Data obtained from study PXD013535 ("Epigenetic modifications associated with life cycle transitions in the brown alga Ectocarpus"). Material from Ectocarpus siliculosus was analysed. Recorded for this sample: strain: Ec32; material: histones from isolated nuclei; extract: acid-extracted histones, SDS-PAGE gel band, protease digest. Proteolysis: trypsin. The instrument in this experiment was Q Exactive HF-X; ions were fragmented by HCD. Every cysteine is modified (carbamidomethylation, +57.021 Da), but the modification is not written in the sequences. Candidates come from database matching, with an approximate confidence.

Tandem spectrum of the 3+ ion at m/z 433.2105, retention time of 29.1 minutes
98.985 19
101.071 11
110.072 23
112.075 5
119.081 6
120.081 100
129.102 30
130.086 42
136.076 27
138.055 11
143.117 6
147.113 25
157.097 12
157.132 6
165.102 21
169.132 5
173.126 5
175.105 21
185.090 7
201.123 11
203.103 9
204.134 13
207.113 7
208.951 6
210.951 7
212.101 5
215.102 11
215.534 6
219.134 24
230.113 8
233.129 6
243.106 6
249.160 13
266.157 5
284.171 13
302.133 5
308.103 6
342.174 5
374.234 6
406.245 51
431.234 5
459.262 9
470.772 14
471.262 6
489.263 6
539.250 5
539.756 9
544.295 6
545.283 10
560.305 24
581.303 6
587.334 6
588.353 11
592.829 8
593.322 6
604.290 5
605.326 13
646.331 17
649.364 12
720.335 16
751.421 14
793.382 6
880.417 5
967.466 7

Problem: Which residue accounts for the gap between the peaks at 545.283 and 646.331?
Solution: Here the gap is 101.048, a match for threonine (T) with its residue mass of 101.048.

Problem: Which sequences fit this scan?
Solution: TTQSSFTNFHK
Conf.: 99%

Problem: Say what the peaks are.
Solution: immonium Q (101.071), immonium H (110.072), immonium F (120.081), y1-H2O (129.102), y1-NH3 (130.086), y1 (147.113), a2 (175.105), b2-H2O (185.090), b2 (203.103), y2 (284.171), y9-NH3++ (539.756), y4 (545.283), y5 (646.331), y8 (967.466)